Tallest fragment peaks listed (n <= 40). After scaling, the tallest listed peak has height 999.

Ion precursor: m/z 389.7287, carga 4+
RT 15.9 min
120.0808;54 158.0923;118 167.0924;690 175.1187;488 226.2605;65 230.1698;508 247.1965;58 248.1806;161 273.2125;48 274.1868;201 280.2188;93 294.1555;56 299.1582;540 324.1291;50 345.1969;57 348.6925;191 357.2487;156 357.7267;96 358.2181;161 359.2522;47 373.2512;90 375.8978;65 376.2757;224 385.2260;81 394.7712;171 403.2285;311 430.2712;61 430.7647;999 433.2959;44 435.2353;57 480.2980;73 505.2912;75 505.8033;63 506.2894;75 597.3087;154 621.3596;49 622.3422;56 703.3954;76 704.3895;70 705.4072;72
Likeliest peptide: (+229.16)-K(+229.16)ASDVH(+57.02)EVR - highly likely, 90%
Modified residues: a TMT 6/10/11-plex tag on the N-terminus, a TMT 6/10/11-plex tag on K1 and carbamidomethylation on H6; Formula: C61[13C]8H116N18[15N]2O20; Backbone bonds with an ion: 6 of 8; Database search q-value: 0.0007; Species: Homo sapiens
Peak labels:
- 175.1187: y1 +R
- 274.1868: y2 +V
- 403.2285: y3 +E
- 597.3087: y4 +H(+57.02)
- 299.1582: y4^2
- 348.6925: y5^2 +V
- 373.2512: b3^2 +(+229.16)-K(+229.16)AS
- 430.7647: b4^2 +D
- 480.2980: b5^2 +V
- 385.2260: b6^3 +H(+57.02)
- 158.0923: y1-NH3
- 294.1555: internal VH(+57.02)
- 324.1291: internal H(+57.02)E
- 230.1698: cleaved tag

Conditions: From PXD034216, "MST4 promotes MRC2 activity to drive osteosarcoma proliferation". The sample derives from Homo sapiens. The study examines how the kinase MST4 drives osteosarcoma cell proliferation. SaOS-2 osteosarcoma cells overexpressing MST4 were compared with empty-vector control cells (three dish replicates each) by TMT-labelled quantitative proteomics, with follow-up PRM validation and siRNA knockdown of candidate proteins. Experimental condition: strain: SaOS-2; material: osteosarcoma cells; tmt mix: MST4 overexpression and empty vector control, three replicates each. The peptides result from digestion with trypsin. Fragmentation: HCD; instrument: Orbitrap Fusion.